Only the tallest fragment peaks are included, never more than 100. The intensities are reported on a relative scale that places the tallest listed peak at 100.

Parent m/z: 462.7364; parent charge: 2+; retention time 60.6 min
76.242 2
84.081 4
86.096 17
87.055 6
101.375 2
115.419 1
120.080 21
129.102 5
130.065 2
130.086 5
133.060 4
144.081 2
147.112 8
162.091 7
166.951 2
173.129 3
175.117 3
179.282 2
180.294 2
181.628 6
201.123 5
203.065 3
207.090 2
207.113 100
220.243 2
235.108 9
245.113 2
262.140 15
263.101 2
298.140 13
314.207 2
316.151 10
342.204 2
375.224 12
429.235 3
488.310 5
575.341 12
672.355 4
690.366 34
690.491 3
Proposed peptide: SFDSLLDK, near certain, 99%
Modifications: none; Chemical formula: C41H65N9O15; Calculated mass: 923.4600 Da; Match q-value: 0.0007; Measured neutral mass: 923.458 Da; Order taken from the database: S1-F2
Ion assignments:
y(1) 147.11
y(2) 262.14
y(3) 375.22
y(4) 488.31
y(5) 575.34
y(6) 690.37
b(2) 235.11
y(1)-H2O 129.10
y(1)-NH3 130.09
y(2)-NH3 245.11
y(6)-H2O 672.36
a(2) 207.11
internal-SL-CO 173.13
internal-SL 201.12
internal-DS 203.07
internal-FD 263.10
internal-DSL-H2O 298.14
internal-SLL 314.21
internal-DSL 316.15
internal-LLD 342.20
internal-DSLL 429.24
Imm-K-NH3 84.08
Imm-L/I 86.10
Imm-F 120.08

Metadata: The specimen is from Arabidopsis thaliana. Experimental condition: genotype: DCS2 overexpression (YFP tag); treatment: immunoprecipitation bait DCS2 (YFP tag). Digestion: trypsin. Acquisition: HCD on Orbitrap Fusion.